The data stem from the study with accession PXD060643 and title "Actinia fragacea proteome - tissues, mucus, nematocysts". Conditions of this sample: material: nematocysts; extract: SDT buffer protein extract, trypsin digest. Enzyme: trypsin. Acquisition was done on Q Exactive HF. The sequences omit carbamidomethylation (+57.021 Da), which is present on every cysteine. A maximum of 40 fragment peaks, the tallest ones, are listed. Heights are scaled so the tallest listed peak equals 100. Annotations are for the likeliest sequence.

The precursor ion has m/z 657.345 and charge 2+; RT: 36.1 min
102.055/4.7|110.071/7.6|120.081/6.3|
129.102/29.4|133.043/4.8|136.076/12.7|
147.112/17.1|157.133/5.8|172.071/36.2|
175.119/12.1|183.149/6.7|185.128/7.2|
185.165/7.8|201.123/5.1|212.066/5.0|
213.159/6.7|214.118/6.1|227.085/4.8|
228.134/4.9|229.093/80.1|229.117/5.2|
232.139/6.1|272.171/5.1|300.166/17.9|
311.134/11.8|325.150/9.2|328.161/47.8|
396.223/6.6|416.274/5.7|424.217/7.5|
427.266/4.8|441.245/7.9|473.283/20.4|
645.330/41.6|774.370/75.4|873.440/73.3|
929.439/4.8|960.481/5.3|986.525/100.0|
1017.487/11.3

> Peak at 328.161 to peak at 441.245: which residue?
Difference 113.084, in line with leucine or isoleucine (L/I) (residue mass 113.084).

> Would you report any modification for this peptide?
No, nothing to report.

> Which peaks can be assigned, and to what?
175.12,y(1) +R
232.14,y(2) +G
473.28,y(4) +IQ
645.33,y(6) +GD
774.37,y(7) +E
873.44,y(8) +V
986.53,y(9) +L
172.07,b(2) +NG
229.09,b(3) +G
328.16,b(4) +V
441.25,b(5) +L
212.07,b(3)-NH3
311.13,b(4)-NH3
424.22,b(5)-NH3
300.17,a(4)
185.17,internal-VL-CO
201.12,internal-VE-CO
213.16,internal-VL
214.12,internal-GGV
229.12,internal-VE
102.06,imm. E

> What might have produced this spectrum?
NGGVLVEGDIQGR (confidence 99%)

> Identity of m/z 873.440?
The signal at m/z 873.440 corresponds to y(8), namely the last 8 residues (VEGDIQGR), charge 1+.

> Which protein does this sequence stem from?
Arpin (LOC116291108, A0A6P8HN54, Actinia tenebrosa), residues 42 to 54.